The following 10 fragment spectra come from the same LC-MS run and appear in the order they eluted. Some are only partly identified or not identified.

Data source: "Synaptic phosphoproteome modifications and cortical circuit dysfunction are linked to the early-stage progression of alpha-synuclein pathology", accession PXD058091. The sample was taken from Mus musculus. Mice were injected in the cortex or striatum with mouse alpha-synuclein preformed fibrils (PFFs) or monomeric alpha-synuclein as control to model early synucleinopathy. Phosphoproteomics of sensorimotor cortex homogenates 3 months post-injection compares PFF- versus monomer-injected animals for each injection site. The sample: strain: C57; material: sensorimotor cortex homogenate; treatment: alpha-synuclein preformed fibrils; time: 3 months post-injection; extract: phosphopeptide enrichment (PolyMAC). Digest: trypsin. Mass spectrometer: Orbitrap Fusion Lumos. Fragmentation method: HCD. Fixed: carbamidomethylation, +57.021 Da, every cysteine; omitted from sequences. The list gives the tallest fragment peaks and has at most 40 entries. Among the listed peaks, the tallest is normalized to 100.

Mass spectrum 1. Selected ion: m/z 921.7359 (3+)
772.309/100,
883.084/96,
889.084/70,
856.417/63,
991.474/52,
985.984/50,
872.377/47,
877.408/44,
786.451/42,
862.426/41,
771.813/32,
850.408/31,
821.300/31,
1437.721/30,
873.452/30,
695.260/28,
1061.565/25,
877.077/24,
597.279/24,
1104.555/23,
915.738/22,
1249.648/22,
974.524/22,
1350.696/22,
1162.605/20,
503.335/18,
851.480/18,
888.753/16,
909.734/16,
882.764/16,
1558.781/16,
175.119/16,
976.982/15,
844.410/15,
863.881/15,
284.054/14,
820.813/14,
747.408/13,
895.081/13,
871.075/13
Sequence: GAS[+79.9663]RSSS[+79.9663]PGAGGGHSTSTSTSPATTLQR (30%); alternatively GASRS[+79.9663]SS[+79.9663]PGAGGGHSTSTSTSPATTLQR (25%); alternatively GASRSS[+79.9663]S[+79.9663]PGAGGGHSTSTSTSPATTLQR (15%); alternatively GAS[+79.9663]RS[+79.9663]SSPGAGGGHSTSTSTSPATTLQR (5%)
Measured neutral mass: 2762.186 Da
Ions assigned (top candidate):
772.309/100 n/a,
883.084/96 n/a,
889.084/70 p-H3PO4(3+),
856.417/63 n/a,
991.474/52 n/a,
985.984/50 y21(2+),
872.377/47 n/a,
877.408/44 n/a,
786.451/42 y7,
862.426/41 n/a,
771.813/32 n/a,
850.408/31 n/a,
821.300/31 n/a,
1437.721/30 y14,
873.452/30 n/a,
695.260/28 b7-H3PO4,
1061.565/25 y10,
877.077/24 n/a,
597.279/24 n/a,
1104.555/23 n/a,
915.738/22 p-H2O(3+),
1249.648/22 y12,
974.524/22 y9,
1350.696/22 y13,
1162.605/20 y11,
503.335/18 n/a,
851.480/18 n/a,
888.753/16 n/a,
909.734/16 n/a,
882.764/16 n/a,
1558.781/16 n/a,
175.119/16 y1,
976.982/15 y21-H2O(2+),
844.410/15 n/a,
863.881/15 n/a,
284.054/14 n/a,
820.813/14 n/a,
747.408/13 n/a,
895.081/13 n/a,
871.075/13 n/a

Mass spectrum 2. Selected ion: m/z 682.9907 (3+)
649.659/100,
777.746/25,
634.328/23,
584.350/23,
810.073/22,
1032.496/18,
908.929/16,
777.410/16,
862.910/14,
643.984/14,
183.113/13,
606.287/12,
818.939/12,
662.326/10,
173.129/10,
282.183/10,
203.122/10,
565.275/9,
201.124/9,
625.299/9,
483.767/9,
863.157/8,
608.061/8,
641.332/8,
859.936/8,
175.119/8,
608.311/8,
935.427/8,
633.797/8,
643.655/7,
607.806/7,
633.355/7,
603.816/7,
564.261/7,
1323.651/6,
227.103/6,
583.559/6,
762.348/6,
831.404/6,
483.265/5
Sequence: VMPTKS[+79.9663]PPPPGGGSLGMNSR (80%); alternatively VMPT[+79.9663]KSPPPPGGGSLGMNSR (10%)
From protein: Myocyte-specific enhancer factor 2A (Mef2a, Q60929) | Measured neutral mass: 2045.950 Da
Ions assigned (top candidate):
649.659/100 n/a,
777.746/25 n/a,
634.328/23 n/a,
584.350/23 n/a,
810.073/22 n/a,
1032.496/18 y11,
908.929/16 y18(2+),
777.410/16 n/a,
862.910/14 n/a,
643.984/14 n/a,
183.113/13 n/a,
606.287/12 y18(3+),
818.939/12 n/a,
662.326/10 y14(2+),
173.129/10 n/a,
282.183/10 n/a,
203.122/10 a2,
565.275/9 y12(2+),
201.124/9 n/a,
625.299/9 n/a,
483.767/9 n/a,
863.157/8 n/a,
608.061/8 n/a,
641.332/8 n/a,
859.936/8 y18-H3PO4(2+),
175.119/8 y1,
608.311/8 n/a,
935.427/8 y10,
633.797/8 n/a,
643.655/7 n/a,
607.806/7 n/a,
633.355/7 n/a,
603.816/7 n/a,
564.261/7 y5,
1323.651/6 y14,
227.103/6 n/a,
583.559/6 n/a,
762.348/6 b16-NH3(2+),
831.404/6 n/a,
483.265/5 n/a

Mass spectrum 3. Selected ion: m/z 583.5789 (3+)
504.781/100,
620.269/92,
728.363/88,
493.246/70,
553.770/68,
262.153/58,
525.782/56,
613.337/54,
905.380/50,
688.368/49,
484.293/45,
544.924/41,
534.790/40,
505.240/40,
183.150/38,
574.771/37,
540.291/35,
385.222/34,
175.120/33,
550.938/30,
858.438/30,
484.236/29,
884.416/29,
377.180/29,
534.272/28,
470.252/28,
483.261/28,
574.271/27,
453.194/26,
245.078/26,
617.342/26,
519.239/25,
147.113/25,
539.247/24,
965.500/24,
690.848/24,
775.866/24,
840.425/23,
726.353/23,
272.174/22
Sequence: RLDVEDS[+79.9663]SFDQDSR (60%); alternatively RLDVEDSS[+79.9663]FDQDSR (40%)
From protein: Actin-binding LIM protein 2 (Ablim2, Q8BL65) | Measured neutral mass: 1747.715 Da
Ions assigned (top candidate):
504.781/100 n/a,
620.269/92 y5,
728.363/88 b6,
493.246/70 n/a,
553.770/68 n/a,
262.153/58 y2,
525.782/56 n/a,
613.337/54 b5,
905.380/50 n/a,
688.368/49 n/a,
484.293/45 b4,
544.924/41 n/a,
534.790/40 n/a,
505.240/40 y4,
183.150/38 n/a,
574.771/37 n/a,
540.291/35 n/a,
385.222/34 b3,
175.120/33 y1,
550.938/30 n/a,
858.438/30 n/a,
484.236/29 n/a,
884.416/29 b8-H3PO4,
377.180/29 y3,
534.272/28 n/a,
470.252/28 n/a,
483.261/28 n/a,
574.271/27 n/a,
453.194/26 n/a,
245.078/26 n/a,
617.342/26 n/a,
519.239/25 n/a,
147.113/25 n/a,
539.247/24 n/a,
965.500/24 n/a,
690.848/24 n/a,
775.866/24 n/a,
840.425/23 n/a,
726.353/23 n/a,
272.174/22 n/a

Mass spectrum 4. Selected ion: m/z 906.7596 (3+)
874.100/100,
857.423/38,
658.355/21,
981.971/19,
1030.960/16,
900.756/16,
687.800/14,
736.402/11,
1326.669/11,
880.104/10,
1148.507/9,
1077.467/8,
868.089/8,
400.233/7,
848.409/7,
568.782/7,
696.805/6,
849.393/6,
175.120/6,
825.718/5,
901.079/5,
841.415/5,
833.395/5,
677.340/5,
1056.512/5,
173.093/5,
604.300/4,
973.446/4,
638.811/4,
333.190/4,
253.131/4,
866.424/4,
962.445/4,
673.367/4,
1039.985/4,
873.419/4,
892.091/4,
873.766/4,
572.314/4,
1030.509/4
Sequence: TAAPSPDRRDS[+79.9663]ASPGAASGLDPLDSAR (60%); alternatively TAAPS[+79.9663]PDRRDSASPGAASGLDPLDSAR (25%); alternatively TAAPSPDRRDSAS[+79.9663]PGAASGLDPLDSAR (5%)
From protein: Potassium/sodium hyperpolarization-activated cyclic nucleotide-gated channel 2 (Hcn2, O88703) | Measured neutral mass: 2717.257 Da
Ions assigned (top candidate):
874.100/100 p-H3PO4(3+),
857.423/38 n/a,
658.355/21 y6,
981.971/19 b21-H3PO4(2+),
1030.960/16 b21(2+),
900.756/16 p-H2O(3+),
687.800/14 b13-H2O(2+),
736.402/11 n/a,
1326.669/11 y14,
880.104/10 n/a,
1148.507/9 n/a,
1077.467/8 n/a,
868.089/8 n/a,
400.233/7 n/a,
848.409/7 n/a,
568.782/7 b11-H3PO4(2+),
696.805/6 b13(2+),
849.393/6 y25(3+),
175.120/6 y1,
825.718/5 y24(3+),
901.079/5 p-NH3(3+),
841.415/5 n/a,
833.395/5 n/a,
677.340/5 n/a,
1056.512/5 n/a,
173.093/5 b2,
604.300/4 b12-H3PO4(2+),
973.446/4 b20(2+),
638.811/4 n/a,
333.190/4 y3,
253.131/4 n/a,
866.424/4 n/a,
962.445/4 n/a,
673.367/4 n/a,
1039.985/4 y20(2+),
873.419/4 n/a,
892.091/4 n/a,
873.766/4 n/a,
572.314/4 n/a,
1030.509/4 n/a

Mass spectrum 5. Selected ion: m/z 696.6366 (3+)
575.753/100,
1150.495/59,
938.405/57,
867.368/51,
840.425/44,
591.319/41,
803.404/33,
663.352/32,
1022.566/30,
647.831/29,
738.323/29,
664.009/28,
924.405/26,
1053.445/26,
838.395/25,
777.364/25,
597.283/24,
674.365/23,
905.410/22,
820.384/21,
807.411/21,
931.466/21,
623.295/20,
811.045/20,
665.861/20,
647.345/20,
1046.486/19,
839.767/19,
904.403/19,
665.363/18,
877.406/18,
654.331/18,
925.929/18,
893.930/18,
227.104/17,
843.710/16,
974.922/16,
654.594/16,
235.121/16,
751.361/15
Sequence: RSS[+79.9663]LVDEAPEDEEFEQK (50%); alternatively RS[+79.9663]SLVDEAPEDEEFEQK (40%)
From protein: Pericentriolar material 1 protein (Pcm1, Q9R0L6) | Measured neutral mass: 2086.888 Da
Ions assigned (top candidate):
575.753/100 y9(2+),
1150.495/59 y9,
938.405/57 b8,
867.368/51 b7,
840.425/44 b8-H3PO4,
591.319/41 n/a,
803.404/33 n/a,
663.352/32 n/a,
1022.566/30 n/a,
647.831/29 n/a,
738.323/29 b6,
664.009/28 n/a,
924.405/26 y7,
1053.445/26 y8,
838.395/25 n/a,
777.364/25 n/a,
597.283/24 n/a,
674.365/23 n/a,
905.410/22 n/a,
820.384/21 n/a,
807.411/21 n/a,
931.466/21 n/a,
623.295/20 b5,
811.045/20 n/a,
665.861/20 n/a,
647.345/20 n/a,
1046.486/19 n/a,
839.767/19 n/a,
904.403/19 n/a,
665.363/18 n/a,
877.406/18 n/a,
654.331/18 n/a,
925.929/18 n/a,
893.930/18 n/a,
227.104/17 n/a,
843.710/16 n/a,
974.922/16 n/a,
654.594/16 n/a,
235.121/16 n/a,
751.361/15 n/a

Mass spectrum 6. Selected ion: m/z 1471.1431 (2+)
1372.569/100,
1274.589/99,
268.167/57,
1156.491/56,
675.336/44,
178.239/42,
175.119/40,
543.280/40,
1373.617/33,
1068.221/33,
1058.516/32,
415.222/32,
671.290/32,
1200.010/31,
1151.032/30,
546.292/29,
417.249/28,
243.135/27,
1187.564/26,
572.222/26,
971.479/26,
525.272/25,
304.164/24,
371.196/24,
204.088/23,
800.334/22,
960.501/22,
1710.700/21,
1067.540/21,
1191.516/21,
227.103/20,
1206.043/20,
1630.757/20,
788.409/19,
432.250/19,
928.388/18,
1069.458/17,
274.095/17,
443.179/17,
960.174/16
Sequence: ATLEQPETDEVEQVSESNS[+79.9663]IEELER (90%)
Modified residues: phosphorylation on S19 | Monoisotopic mass: 2940.2761 Da | Cleavages seen: 11 of 24 | From protein: STE20-like serine/threonine-protein kinase (Slk, O54988) | Measured neutral mass: 2940.272 Da
Ions assigned:
1372.569/100 y11,
1274.589/99 y11-H3PO4,
268.167/57 b3-H2O,
1156.491/56 y9,
675.336/44 y5,
178.239/42 n/a,
175.119/40 y1,
543.280/40 b5,
1373.617/33 n/a,
1068.221/33 n/a,
1058.516/32 y9-H3PO4,
415.222/32 b4,
671.290/32 int(PETDEV),
1200.010/31 y20(2+),
1151.032/30 y20-H3PO4(2+),
546.292/29 y4,
417.249/28 y3,
243.135/27 int(LE),
1187.564/26 y10-H3PO4,
572.222/26 int(PETDE),
971.479/26 y8-H3PO4,
525.272/25 b5-H2O,
304.164/24 y2,
371.196/24 int(LEQ),
204.088/23 n/a,
800.334/22 n/a,
960.501/22 n/a,
1710.700/21 y14-H2O,
1067.540/21 n/a,
1191.516/21 y20-NH3(2+),
227.103/20 int(PE),
1206.043/20 n/a,
1630.757/20 y14-H3PO4,
788.409/19 y6,
432.250/19 n/a,
928.388/18 n/a,
1069.458/17 y8,
274.095/17 n/a,
443.179/17 int(PETD),
960.174/16 n/a

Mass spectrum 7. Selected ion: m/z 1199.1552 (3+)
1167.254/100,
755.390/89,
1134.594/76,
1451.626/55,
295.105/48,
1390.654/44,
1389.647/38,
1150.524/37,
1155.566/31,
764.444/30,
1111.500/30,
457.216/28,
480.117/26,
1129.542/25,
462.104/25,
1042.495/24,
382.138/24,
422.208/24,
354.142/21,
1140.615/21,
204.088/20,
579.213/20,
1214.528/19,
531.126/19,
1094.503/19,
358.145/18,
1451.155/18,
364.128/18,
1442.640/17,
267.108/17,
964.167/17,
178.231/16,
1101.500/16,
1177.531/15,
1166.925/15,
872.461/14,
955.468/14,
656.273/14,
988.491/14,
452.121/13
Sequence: [-17.0265]-QGS[+79.9663]GSSQPMEVQEGYGFGSDDPYSSAEPHVSGMK (50%)
Measured neutral mass: 3594.444 Da
Ions assigned:
1167.254/100 n/a,
755.390/89 y7,
1134.594/76 n/a,
1451.626/55 n/a,
295.105/48 b4-H3PO4,
1390.654/44 y13 M+1,
1389.647/38 y13,
1150.524/37 n/a,
1155.566/31 n/a,
764.444/30 n/a,
1111.500/30 n/a,
457.216/28 n/a,
480.117/26 b5,
1129.542/25 y11,
462.104/25 b5-H2O,
1042.495/24 y10,
382.138/24 b5-H3PO4,
422.208/24 y4,
354.142/21 n/a,
1140.615/21 n/a,
204.088/20 n/a,
579.213/20 n/a,
1214.528/19 n/a,
531.126/19 n/a,
1094.503/19 n/a,
358.145/18 int(PME),
1451.155/18 n/a,
364.128/18 n/a,
1442.640/17 n/a,
267.108/17 n/a,
964.167/17 n/a,
178.231/16 n/a,
1101.500/16 n/a,
1177.531/15 n/a,
1166.925/15 n/a,
872.461/14 n/a,
955.468/14 y9,
656.273/14 n/a,
988.491/14 n/a,
452.121/13 a5

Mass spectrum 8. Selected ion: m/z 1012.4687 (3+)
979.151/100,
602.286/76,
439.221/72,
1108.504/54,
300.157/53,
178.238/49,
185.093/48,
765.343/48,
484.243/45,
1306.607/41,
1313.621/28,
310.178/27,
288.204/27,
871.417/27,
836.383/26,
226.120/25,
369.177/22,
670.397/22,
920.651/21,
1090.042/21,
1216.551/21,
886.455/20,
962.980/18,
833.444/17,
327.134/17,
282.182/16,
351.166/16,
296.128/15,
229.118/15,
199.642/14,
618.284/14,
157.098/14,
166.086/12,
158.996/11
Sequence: [-17.0265]-QVVEYYASQGIS[+79.9663]PGAPRPSTPAMTPSPSP (50%); alternatively [-17.0265]-QVVEYYASQGISPGAPRPST[+79.9663]PAMTPSPSP (20%); alternatively [-17.0265]-QVVEYYASQGISPGAPRPS[+79.9663]TPAMTPSPSP (10%); alternatively [-17.0265]-QVVEYYASQGISPGAPRPSTPAMT[+79.9663]PSPSP (5%)
From protein: Copine-6 (Cpne6, Q9Z140) | Measured neutral mass: 3034.384 Da
Ions assigned (top candidate):
979.151/100 n/a,
602.286/76 b5,
439.221/72 b4,
1108.504/54 b10,
300.157/53 y3,
178.238/49 n/a,
185.093/48 y2-H2O,
765.343/48 b6,
484.243/45 y5,
1306.607/41 n/a,
1313.621/28 n/a,
310.178/27 b3,
288.204/27 n/a,
871.417/27 n/a,
836.383/26 b7,
226.120/25 int(PGA),
369.177/22 y4-H2O,
670.397/22 n/a,
920.651/21 n/a,
1090.042/21 n/a,
1216.551/21 n/a,
886.455/20 n/a,
962.980/18 n/a,
833.444/17 n/a,
327.134/17 int(YY),
282.182/16 a3,
351.166/16 n/a,
296.128/15 n/a,
229.118/15 int(VE),
199.642/14 n/a,
618.284/14 n/a,
157.098/14 n/a,
166.086/12 n/a,
158.996/11 n/a

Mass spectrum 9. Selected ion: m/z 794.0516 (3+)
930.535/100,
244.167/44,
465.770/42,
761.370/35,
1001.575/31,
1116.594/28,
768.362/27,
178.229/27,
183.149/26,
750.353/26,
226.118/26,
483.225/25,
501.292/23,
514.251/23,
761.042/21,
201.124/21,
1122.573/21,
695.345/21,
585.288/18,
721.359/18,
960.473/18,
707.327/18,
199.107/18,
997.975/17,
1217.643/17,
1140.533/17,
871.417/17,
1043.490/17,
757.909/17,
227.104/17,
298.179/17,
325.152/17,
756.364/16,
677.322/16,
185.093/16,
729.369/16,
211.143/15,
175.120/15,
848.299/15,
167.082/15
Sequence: S[+79.9663]APSSAPSTPLSTDAPEFLSIPK (40%); alternatively SAPS[+79.9663]SAPSTPLSTDAPEFLSIPK (15%); alternatively SAPSS[+79.9663]APSTPLSTDAPEFLSIPK (15%); alternatively SAPSSAPS[+79.9663]TPLSTDAPEFLSIPK (10%)
Measured neutral mass: 2379.133 Da
Ions assigned (top candidate):
930.535/100 y8,
244.167/44 y2,
465.770/42 y8(2+),
761.370/35 n/a,
1001.575/31 y9,
1116.594/28 y10,
768.362/27 b9-H3PO4,
178.229/27 n/a,
183.149/26 n/a,
750.353/26 n/a,
226.118/26 n/a,
483.225/25 b6-H3PO4,
501.292/23 y9(2+),
514.251/23 int(PLSTD),
761.042/21 n/a,
201.124/21 n/a,
1122.573/21 n/a,
695.345/21 n/a,
585.288/18 int(PLSTDA),
721.359/18 n/a,
960.473/18 n/a,
707.327/18 n/a,
199.107/18 n/a,
997.975/17 n/a,
1217.643/17 y11,
1140.533/17 n/a,
871.417/17 n/a,
1043.490/17 n/a,
757.909/17 y14(2+),
227.104/17 n/a,
298.179/17 int(PLS),
325.152/17 b4-H3PO4,
756.364/16 n/a,
677.322/16 n/a,
185.093/16 n/a,
729.369/16 n/a,
211.143/15 n/a,
175.120/15 n/a,
848.299/15 n/a,
167.082/15 n/a

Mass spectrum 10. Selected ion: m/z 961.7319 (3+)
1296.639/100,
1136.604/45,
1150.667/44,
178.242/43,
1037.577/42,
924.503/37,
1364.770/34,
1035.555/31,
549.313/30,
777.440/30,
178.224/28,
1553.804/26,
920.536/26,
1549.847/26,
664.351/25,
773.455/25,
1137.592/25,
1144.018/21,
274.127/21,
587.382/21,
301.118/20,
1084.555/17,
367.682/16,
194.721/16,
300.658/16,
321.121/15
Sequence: [-17.0265]-QACS[+79.9663]PCSSQSSSSGICTDFWDLLVK (50%); alternatively [-17.0265]-QACSPCSSQSSS[+79.9663]SGICTDFWDLLVK (5%); alternatively [-17.0265]-QACSPCSSQSSSS[+79.9663]GICTDFWDLLVK (5%); alternatively [-17.0265]-QACSPCSSQS[+79.9663]SSSGICTDFWDLLVK (5%)
Measured neutral mass: 2882.174 Da
Ions assigned (top candidate):
1296.639/100 y10,
1136.604/45 y9,
1150.667/44 n/a,
178.242/43 n/a,
1037.577/42 n/a,
924.503/37 n/a,
1364.770/34 n/a,
1035.555/31 y8,
549.313/30 n/a,
777.440/30 n/a,
178.224/28 n/a,
1553.804/26 y13,
920.536/26 y7,
1549.847/26 n/a,
664.351/25 n/a,
773.455/25 y6,
1137.592/25 n/a,
1144.018/21 n/a,
274.127/21 n/a,
587.382/21 y5,
301.118/20 n/a,
1084.555/17 n/a,
367.682/16 n/a,
194.721/16 n/a,
300.658/16 n/a,
321.121/15 n/a
Further peaks fit a co-eluting peptide: DQEGQDVLLFIDNIFR [z=2] - y7 924.503, y9 1150.667, y11 1364.770, y13 1549.847